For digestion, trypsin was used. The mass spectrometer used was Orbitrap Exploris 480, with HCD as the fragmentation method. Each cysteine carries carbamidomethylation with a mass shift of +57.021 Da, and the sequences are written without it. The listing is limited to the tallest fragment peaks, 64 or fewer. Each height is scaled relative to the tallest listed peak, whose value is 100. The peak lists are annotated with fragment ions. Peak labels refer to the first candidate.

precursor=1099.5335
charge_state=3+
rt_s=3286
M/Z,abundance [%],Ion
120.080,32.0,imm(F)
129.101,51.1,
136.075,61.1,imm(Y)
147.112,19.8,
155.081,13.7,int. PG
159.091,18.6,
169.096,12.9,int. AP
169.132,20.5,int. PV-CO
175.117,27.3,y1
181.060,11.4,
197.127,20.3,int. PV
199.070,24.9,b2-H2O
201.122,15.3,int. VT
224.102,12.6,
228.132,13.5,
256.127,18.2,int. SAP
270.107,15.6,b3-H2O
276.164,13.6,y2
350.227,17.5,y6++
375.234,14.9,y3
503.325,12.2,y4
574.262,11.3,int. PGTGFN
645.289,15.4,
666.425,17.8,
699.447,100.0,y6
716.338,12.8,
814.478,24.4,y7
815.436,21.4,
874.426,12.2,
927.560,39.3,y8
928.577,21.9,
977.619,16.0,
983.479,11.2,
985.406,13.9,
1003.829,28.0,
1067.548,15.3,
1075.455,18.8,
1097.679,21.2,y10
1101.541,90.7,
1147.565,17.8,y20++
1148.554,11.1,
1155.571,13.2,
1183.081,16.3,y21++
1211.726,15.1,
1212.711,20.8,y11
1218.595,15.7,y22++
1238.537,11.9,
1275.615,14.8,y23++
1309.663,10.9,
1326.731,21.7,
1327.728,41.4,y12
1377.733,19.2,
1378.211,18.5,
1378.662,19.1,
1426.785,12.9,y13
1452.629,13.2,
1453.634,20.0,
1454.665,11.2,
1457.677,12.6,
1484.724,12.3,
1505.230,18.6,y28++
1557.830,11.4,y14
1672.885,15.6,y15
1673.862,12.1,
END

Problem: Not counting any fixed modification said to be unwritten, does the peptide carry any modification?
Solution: Yes, it bears deamidation on N21.

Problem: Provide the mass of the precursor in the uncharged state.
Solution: Applying (m/z − 1.00728) × 3 yields 3295.579 Da.

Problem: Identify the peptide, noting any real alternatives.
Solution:
- ESAPGTGFNAATEEYVDMVDN(deam)GILDPVKVTR (confidence 95%)

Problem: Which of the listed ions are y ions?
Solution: y1, y2, y3, y4, y6, y7, y8, y10, y11, y12, y13, y14, y15, y20, y21, y22, y23 and y28.

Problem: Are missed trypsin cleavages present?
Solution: missed=1; after K28.